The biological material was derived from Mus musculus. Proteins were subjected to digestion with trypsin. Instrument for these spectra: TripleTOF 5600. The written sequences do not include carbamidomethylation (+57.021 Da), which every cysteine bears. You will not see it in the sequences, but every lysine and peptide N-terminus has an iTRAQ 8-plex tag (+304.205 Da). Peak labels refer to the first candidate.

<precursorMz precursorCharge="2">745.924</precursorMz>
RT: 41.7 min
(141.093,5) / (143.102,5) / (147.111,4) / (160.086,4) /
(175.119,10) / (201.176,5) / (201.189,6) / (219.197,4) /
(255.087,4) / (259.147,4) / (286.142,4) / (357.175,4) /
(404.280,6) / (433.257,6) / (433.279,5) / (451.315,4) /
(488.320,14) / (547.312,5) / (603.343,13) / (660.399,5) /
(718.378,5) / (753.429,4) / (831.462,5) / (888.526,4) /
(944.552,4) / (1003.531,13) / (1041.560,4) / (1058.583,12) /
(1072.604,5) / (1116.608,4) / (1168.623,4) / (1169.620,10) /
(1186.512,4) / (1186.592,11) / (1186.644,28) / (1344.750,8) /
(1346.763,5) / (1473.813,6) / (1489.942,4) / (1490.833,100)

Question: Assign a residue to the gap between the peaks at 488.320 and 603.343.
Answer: The peaks are 115.023 apart, matching aspartate (D) with residue mass 115.027.

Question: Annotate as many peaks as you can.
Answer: 175.12 y1; 488.32 y4; 603.34 y5; 718.38 y6; 831.46 y7; 944.55 y8; 1058.58 y9; 433.28 b1; 547.31 b2; 660.40 b3; 888.53 b5; 1003.53 b6; 1116.61 b7; 1041.56 y9-NH3

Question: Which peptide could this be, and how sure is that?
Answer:
#1 QNLLDDLVTR (99%)